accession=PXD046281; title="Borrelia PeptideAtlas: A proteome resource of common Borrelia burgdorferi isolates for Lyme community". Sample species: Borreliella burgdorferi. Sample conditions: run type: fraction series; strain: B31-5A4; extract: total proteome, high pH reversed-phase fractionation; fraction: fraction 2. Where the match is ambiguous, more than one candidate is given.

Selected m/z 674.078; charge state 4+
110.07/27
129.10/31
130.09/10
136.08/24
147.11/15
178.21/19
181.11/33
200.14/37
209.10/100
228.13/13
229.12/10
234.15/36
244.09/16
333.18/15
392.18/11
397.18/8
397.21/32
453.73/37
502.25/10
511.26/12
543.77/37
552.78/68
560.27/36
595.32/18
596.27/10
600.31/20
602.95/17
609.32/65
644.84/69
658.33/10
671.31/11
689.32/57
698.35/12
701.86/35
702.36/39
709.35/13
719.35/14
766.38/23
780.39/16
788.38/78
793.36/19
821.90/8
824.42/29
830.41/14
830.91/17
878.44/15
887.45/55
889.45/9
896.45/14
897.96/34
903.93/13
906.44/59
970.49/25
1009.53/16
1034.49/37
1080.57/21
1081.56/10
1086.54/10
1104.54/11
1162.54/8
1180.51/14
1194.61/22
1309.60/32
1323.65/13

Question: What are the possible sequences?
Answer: HAPSRDEIPTLANEQM(ox)VVEYYSK (prob. 99%)

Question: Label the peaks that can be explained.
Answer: 147.11 is y1, 234.15 is y2, 397.21 is y3, 560.27 is y4, 689.32 is y5, 788.38 is y6, 887.45 is y7, 1034.49 is y8, 1162.54 is y9, 209.10 is b2, 793.36 is b7, 397.18 is b7++, 906.44 is b8, 453.73 is b8++, 502.25 is b9++, 1104.54 is b10, 552.78 is b10++, 609.32 is b11++, 644.84 is b12++, 701.86 is b13++, 766.38 is b14++, 511.26 is b14+++, 830.41 is b15++, 903.93 is b16++, 602.95 is b16+++, 129.10 is y1-H2O, 130.09 is y1-NH3, 671.31 is y5-H2O, 970.49 is y8-CH4SO, 1086.54 is b10-H2O, 543.77 is b10-H2O++, 600.31 is b11-H2O++, 821.90 is b15-NH3++, 181.11 is a2, 878.44 is a8, 229.12 is internal VE, 244.09 is internal NE, 392.18 is internal VEY, 698.35 is internal PSRDEI, 110.07 is imm H, 136.08 is imm Y, 702.36 is b13++ iso1, 830.91 is b15++ iso1

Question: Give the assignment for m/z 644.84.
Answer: m/z 644.84 is b12++: the first 12 residues (HAPSRDEIPTLA), charge 2+.